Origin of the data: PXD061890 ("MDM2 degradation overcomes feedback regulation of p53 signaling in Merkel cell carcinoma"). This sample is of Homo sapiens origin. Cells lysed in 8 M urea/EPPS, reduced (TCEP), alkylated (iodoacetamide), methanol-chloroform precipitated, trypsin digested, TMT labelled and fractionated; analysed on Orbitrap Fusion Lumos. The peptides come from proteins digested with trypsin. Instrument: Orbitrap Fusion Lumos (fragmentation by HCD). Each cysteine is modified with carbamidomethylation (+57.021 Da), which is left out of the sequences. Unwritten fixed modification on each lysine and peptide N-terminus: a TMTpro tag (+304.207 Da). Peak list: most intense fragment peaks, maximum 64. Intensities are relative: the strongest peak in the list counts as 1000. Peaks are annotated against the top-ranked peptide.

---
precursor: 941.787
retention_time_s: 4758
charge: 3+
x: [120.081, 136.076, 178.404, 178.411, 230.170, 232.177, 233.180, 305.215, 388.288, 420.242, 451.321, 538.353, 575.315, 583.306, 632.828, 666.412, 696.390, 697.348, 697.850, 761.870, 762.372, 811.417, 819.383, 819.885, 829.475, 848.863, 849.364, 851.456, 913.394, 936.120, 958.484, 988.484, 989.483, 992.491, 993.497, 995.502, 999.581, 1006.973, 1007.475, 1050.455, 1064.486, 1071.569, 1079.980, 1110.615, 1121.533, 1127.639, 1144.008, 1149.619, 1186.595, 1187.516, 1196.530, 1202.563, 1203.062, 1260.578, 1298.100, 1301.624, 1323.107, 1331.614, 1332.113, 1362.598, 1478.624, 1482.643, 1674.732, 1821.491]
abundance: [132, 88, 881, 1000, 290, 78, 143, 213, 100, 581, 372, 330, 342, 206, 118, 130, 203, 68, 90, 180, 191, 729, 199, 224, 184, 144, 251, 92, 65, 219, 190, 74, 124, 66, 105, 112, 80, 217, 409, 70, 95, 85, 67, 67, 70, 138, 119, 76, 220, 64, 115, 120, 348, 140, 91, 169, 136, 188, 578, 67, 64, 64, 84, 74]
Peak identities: none
Likeliest peptide: not identified
Observed mass: 2822.339 Da